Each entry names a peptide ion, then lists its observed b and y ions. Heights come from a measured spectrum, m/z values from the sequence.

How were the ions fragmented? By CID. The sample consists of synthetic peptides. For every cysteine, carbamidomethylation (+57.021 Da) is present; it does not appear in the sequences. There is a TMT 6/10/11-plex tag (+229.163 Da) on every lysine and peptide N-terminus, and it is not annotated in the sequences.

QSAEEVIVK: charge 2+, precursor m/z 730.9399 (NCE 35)
mz 358.2288 | height 43 | annotation b(1); mz 376.2757 | height 90 | annotation y(1); mz 445.2608 | height 27 | annotation b(2);
mz 475.3441 | height 81 | annotation y(2); mz 516.2979 | height 27 | annotation b(3); mz 588.4282 | height 74 | annotation y(3);
mz 645.3405 | height 57 | annotation b(4); mz 687.4966 | height 60 | annotation y(4); mz 774.3831 | height 93 | annotation b(5);
mz 816.5392 | height 51 | annotation y(5); mz 873.4515 | height 100 | annotation b(6); mz 945.5818 | height 39 | annotation y(6);
mz 986.5356 | height 99 | annotation b(7); mz 1016.6190 | height 33 | annotation y(7); mz 1085.6040 | height 79 | annotation b(8);
mz 1103.6510 | height 91 | annotation y(8)

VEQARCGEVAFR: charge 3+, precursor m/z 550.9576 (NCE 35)
mz 175.1190 | height 9 | annotation y(1); mz 322.1874 | height 5 | annotation y(2); mz 329.2386 | height 7 | annotation b(1);
mz 393.2245 | height 14 | annotation y(3); mz 407.2426 | height 14 | annotation b(5)^2; mz 419.6974 | height 2 | annotation y(7)^2;
mz 458.2812 | height 26 | annotation b(2); mz 487.2580 | height 7 | annotation b(6)^2; mz 492.2929 | height 28 | annotation y(4);
mz 497.7480 | height 5 | annotation y(8)^2; mz 515.7687 | height 12 | annotation b(7)^2; mz 533.2665 | height 9 | annotation y(9)^2;
mz 580.2900 | height 37 | annotation b(8)^2; mz 586.3398 | height 16 | annotation b(3); mz 597.2958 | height 23 | annotation y(10)^2;
mz 621.3355 | height 9 | annotation y(5); mz 629.8242 | height 28 | annotation b(9)^2; mz 657.3769 | height 14 | annotation b(4);
mz 661.8171 | height 12 | annotation y(11)^2; mz 665.3428 | height 100 | annotation b(10)^2; mz 678.3569 | height 19 | annotation y(6);
mz 738.8770 | height 60 | annotation b(11)^2; mz 838.3876 | height 19 | annotation y(7)

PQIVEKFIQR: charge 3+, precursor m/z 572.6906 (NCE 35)
mz 175.1190 | height 12 | annotation y(1); mz 303.1775 | height 3 | annotation y(2); mz 416.2616 | height 4 | annotation y(3);
mz 455.2816 | height 22 | annotation b(2); mz 460.7976 | height 28 | annotation y(5)^2; mz 525.3189 | height 9 | annotation y(6)^2;
mz 563.3300 | height 29 | annotation y(4); mz 577.3709 | height 20 | annotation b(6)^2; mz 631.3951 | height 14 | annotation y(8)^2;
mz 650.9051 | height 72 | annotation b(7)^2; mz 667.4340 | height 12 | annotation b(4); mz 695.4244 | height 7 | annotation y(9)^2;
mz 707.4471 | height 55 | annotation b(8)^2; mz 771.4764 | height 100 | annotation b(9)^2; mz 796.4766 | height 17 | annotation b(5);
mz 920.5879 | height 4 | annotation y(5); mz 1049.6305 | height 3 | annotation y(6); mz 1148.6989 | height 3 | annotation y(7);
mz 1261.7830 | height 1 | annotation y(8)

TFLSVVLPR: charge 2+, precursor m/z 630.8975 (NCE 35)
mz 272.1717 | height 19 | annotation y(2); mz 331.2179 | height 26 | annotation b(1); mz 385.2558 | height 9 | annotation y(3);
mz 478.2863 | height 30 | annotation b(2); mz 484.3242 | height 15 | annotation y(4); mz 583.3926 | height 15 | annotation y(5);
mz 591.3704 | height 32 | annotation b(3); mz 670.4246 | height 52 | annotation y(6); mz 678.4024 | height 32 | annotation b(4);
mz 777.4708 | height 62 | annotation b(5); mz 783.5087 | height 39 | annotation y(7); mz 876.5392 | height 100 | annotation b(6);
mz 930.5771 | height 64 | annotation y(8); mz 989.6233 | height 61 | annotation b(7); mz 1086.6760 | height 6 | annotation b(8)

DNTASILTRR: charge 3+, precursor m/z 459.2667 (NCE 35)
mz 175.1190 | height 33 | annotation y(1); mz 216.6375 | height 1 | annotation y(3)^2; mz 273.1795 | height 11 | annotation y(4)^2;
mz 329.7216 | height 10 | annotation y(5)^2; mz 331.2201 | height 2 | annotation y(2); mz 345.1971 | height 18 | annotation b(1);
mz 373.2376 | height 10 | annotation y(6)^2; mz 408.7561 | height 10 | annotation y(7)^2; mz 432.2677 | height 26 | annotation y(3);
mz 516.3015 | height 50 | annotation y(9)^2; mz 545.3518 | height 20 | annotation y(4); mz 560.2878 | height 22 | annotation b(3);
mz 601.3406 | height 100 | annotation b(9)^2; mz 631.3249 | height 22 | annotation b(4); mz 658.4359 | height 3 | annotation y(5);
mz 718.3569 | height 35 | annotation b(5); mz 745.4679 | height 3 | annotation y(6); mz 831.4410 | height 13 | annotation b(6);
mz 944.5250 | height 2 | annotation b(7); mz 1045.5728 | height 2 | annotation b(8)

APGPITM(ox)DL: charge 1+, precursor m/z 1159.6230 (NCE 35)
mz 455.2816 | height 2 | annotation b(3); mz 665.4184 | height 8 | annotation b(5); mz 705.3488 | height 7 | annotation y(6);
mz 762.3702 | height 1 | annotation y(7); mz 766.4661 | height 5 | annotation b(6); mz 859.4230 | height 100 | annotation y(8);
mz 913.5015 | height 3 | annotation b(7); mz 1028.5284 | height 27 | annotation b(8)